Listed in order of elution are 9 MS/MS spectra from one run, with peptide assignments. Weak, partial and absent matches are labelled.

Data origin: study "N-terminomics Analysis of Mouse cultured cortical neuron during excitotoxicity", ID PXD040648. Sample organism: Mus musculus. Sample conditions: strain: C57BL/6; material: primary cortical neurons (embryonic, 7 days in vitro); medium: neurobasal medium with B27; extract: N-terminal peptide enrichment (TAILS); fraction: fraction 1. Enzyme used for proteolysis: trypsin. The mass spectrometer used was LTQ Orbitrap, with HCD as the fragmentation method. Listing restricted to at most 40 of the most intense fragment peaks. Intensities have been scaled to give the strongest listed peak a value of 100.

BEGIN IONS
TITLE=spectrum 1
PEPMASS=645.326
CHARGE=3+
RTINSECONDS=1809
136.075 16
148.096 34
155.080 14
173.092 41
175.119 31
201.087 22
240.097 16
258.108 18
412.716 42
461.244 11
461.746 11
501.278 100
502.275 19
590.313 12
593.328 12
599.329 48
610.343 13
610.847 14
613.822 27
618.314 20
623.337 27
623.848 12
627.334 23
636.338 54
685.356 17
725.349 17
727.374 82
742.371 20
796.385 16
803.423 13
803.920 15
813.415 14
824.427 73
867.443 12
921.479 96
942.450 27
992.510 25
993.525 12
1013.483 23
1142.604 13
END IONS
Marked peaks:
  175.119 y1
  501.278 y5
  727.374 y7
  824.427 y8
  412.716 y8^2
  921.479 y9
  461.244 y9^2
  992.510 y10
  610.343 y12^2
  803.423 y15^2
  867.443 y16^2
  201.087 b2
  942.450 b8
  1013.483 b9
  173.092 a2
  155.080 int PG
  240.097 int EQ-18
  258.108 int EQ
  461.746 y9^2 M+1
  610.847 y12^2 M+1
  803.920 y15^2 M+1
Top hit: AEQEQEAK(me2)APPPEPGATR
Probability correct: 85%
Chemical formula: C82H132N24O30
Backbone bonds with an ion: 9 of 17
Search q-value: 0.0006
Taxon: Mus musculus

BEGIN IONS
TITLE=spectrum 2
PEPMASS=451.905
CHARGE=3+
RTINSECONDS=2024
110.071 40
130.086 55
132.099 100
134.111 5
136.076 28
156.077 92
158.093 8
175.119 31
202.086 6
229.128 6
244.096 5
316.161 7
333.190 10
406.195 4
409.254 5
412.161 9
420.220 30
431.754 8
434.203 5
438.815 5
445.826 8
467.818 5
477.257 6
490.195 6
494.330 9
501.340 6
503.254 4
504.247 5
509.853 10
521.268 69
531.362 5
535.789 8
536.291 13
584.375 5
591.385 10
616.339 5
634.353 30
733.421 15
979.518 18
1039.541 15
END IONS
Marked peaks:
  175.119 y1
  531.362 y4
  431.754 y7^2
  158.093 y1-17
  136.076 imm. Y
Top hit: VNYDTTESK(me2)LR
Probability correct: 35%

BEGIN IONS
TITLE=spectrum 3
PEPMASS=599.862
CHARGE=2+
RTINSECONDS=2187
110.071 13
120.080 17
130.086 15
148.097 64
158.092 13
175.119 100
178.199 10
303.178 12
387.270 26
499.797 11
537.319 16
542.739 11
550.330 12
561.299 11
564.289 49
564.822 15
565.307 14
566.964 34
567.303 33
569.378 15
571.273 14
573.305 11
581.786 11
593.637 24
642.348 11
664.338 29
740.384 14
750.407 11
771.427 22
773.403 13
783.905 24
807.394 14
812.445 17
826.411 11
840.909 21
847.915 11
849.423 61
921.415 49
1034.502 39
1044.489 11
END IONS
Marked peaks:
  175.119 y1
  387.270 y3
  771.427 y7
  499.797 y9^2
  550.330 y10^2
  812.445 b8
  158.092 y1-17
Top hit: VTAK(me2)TAPDVLR
Probability correct: 90%
Chemical formula: C53H95N15O16
Backbone bonds with an ion: 5 of 10
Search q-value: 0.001

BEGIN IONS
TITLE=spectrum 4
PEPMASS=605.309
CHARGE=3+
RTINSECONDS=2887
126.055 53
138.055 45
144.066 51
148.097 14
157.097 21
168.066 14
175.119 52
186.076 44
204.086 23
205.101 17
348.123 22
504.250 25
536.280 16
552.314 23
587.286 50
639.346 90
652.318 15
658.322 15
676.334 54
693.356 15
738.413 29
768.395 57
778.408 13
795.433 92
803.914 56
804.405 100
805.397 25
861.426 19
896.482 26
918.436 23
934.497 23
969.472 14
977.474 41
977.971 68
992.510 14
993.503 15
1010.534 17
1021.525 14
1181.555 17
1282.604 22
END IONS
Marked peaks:
  175.119 y1
  552.314 y4
  639.346 y5
  738.413 y6
  795.433 y7
  896.482 y8
  1010.534 y9
  504.250 b4
  676.334 b6
  918.436 b8
  778.408 y7-17
  992.510 y9-18
  993.503 y9-17
  587.286 b5-18
  658.322 b6-18
  157.097 int GV
  348.123 int DTM
Top hit: K(me2)DTMTAQNTGVSTLYR
Probability correct: 75%
Other contenders: (me2)-KDTMTAQNTGVSTLYR (10%)
The peaks do not settle the modification site.
Taxon: Mus musculus

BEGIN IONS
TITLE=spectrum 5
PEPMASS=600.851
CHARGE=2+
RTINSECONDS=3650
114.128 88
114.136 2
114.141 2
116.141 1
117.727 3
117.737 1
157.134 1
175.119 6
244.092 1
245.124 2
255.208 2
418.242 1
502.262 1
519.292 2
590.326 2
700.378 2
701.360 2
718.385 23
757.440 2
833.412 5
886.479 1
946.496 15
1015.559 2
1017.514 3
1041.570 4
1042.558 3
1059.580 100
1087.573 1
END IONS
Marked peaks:
  175.119 y1
  418.242 y4
  519.292 y5
  590.326 y6
  718.385 y7
  833.412 y8
  946.496 y9
  1059.580 y10
  255.208 b2
  245.124 y2-17
  502.262 y5-17
  700.378 y7-18
  701.360 y7-17
  1041.570 y10-18
  1042.558 y10-17
  114.128 a1
  244.092 int DQ
Top hit: (me2)-ILLDQATGVSR
Probability correct: 90%
Chemical formula: C52H93N15O17
Backbone bonds with an ion: 8 of 10
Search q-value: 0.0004
Taxon: Mus musculus

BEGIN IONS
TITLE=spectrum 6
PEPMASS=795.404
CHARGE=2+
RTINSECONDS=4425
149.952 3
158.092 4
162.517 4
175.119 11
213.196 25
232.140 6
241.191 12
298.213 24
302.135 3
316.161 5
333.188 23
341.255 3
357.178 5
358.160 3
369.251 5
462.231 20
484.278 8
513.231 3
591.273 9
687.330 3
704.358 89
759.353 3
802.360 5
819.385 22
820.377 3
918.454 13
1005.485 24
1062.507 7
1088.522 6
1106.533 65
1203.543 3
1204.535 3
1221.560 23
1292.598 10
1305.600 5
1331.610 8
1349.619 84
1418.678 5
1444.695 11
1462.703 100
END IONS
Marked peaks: nothing assigned
Top hit: unidentified

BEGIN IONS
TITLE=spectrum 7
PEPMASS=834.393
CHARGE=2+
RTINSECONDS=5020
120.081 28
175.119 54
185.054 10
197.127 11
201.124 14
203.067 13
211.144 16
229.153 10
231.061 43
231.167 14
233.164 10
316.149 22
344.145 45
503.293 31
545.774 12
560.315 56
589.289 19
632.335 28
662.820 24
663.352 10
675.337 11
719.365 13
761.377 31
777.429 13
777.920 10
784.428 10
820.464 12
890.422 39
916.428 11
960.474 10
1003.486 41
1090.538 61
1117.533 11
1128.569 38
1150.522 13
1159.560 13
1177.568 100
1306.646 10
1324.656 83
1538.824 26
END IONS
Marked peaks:
  175.119 y1
  503.293 y4
  632.335 y5
  761.377 y6
  890.422 y7
  1090.538 y9
  545.774 y9^2
  1177.568 y10
  589.289 y10^2
  662.820 y11^2
  719.365 y12^2
  231.061 b2
  344.145 b3
  1159.560 y10-18
  203.067 a2
  316.149 a3
  201.124 int SL
  120.081 imm. F
Top hit: DDIFSSLEEEGK(me2)DR
Probability correct: 85%
Chemical formula: C70H110N18O29
Backbone bonds with an ion: 9 of 13
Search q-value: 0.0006
Taxon: Mus musculus

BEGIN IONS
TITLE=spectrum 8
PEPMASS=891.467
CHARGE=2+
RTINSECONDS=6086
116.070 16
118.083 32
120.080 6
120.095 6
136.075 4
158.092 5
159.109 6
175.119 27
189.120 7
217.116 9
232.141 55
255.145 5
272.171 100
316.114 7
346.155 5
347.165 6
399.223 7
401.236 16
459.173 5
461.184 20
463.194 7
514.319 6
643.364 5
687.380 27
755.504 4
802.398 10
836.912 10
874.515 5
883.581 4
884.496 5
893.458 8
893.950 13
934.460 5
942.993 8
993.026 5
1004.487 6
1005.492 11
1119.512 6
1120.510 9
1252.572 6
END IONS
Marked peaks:
  175.119 y1
  272.171 y2
  884.496 y8
  399.223 b4
  158.092 y1-17
  255.145 y2-17
Top hit: (me2)-AGLELEQEVVGLEDPR
Probability correct: 40%

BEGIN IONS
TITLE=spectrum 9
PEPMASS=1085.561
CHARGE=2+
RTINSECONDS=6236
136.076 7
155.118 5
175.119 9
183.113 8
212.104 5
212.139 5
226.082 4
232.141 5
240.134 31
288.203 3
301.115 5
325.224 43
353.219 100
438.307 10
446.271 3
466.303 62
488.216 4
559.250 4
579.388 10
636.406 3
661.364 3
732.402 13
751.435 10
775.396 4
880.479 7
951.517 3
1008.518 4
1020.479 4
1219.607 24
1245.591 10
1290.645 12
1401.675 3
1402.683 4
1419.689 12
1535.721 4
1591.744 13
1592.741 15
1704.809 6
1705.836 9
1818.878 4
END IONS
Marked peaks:
  175.119 y1
  232.141 y2
  446.271 y4
  661.364 y6
  732.402 y7
  1008.518 y9
  1219.607 y11
  1290.645 y12
  1419.689 y13
  1591.744 y15
  1704.809 y16
  183.113 b2
  240.134 b3
  353.219 b4
  466.303 b5
  579.388 b6
  636.406 b7
  751.435 b8
  880.479 b9
  951.517 b10
  1401.675 y13-18
  155.118 a2
  212.139 a3
  325.224 a4
  438.307 a5
  212.104 int PN
  488.216 int PNFE
  559.250 int PNFEA
  1402.683 y13-18 M+1
  1592.741 y15 M+1
Top hit: (me2)-PGGLLLGDEAPNFEANTTIGR
Probability correct: 90%
Chemical formula: C95H152N26O32
Backbone bonds with an ion: 15 of 20
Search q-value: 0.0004
Taxon: Mus musculus